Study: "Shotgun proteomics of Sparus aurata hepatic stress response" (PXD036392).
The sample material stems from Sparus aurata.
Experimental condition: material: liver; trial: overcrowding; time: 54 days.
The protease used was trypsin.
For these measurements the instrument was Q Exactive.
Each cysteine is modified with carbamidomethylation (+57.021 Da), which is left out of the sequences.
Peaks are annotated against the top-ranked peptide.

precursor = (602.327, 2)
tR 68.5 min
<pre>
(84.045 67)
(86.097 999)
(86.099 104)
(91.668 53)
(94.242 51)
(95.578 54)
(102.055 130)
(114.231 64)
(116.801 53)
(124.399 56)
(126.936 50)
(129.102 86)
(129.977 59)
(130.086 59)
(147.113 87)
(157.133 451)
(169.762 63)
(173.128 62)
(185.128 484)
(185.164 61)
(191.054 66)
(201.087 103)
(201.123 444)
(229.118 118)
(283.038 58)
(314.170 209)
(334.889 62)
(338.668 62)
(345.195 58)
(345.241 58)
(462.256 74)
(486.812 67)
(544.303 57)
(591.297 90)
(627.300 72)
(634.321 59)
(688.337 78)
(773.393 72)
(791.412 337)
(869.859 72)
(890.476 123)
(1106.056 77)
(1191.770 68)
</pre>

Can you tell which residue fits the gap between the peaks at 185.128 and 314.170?
The peaks are 129.042 apart, matching glutamate (E) with residue mass 129.043.

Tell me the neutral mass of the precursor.
Using (m/z − 1.00728) × 2, the mass is 1202.639 Da.

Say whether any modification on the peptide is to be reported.
No, none to report.

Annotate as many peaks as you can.
147.11 is y1; 462.26 is y4; 591.30 is y5; 791.41 is y7; 890.48 is y8; 185.13 is b2; 314.17 is b3; 129.10 is y1-H2O; 130.09 is y1-NH3; 157.13 is a2; 173.13 is SI-CO internal; 201.09 is AE internal; 201.12 is SI internal; 229.12 is EV internal; 84.05 is immonium E-H2O; 86.10 is immonium L/I; 102.06 is immonium E

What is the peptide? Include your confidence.
IAEVSIEDSIK (almost certain)

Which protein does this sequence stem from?
Annexin (ANXA6, A0A671U3G9), residues 218 to 228.

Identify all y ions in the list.
y1, y4, y5, y7 and y8.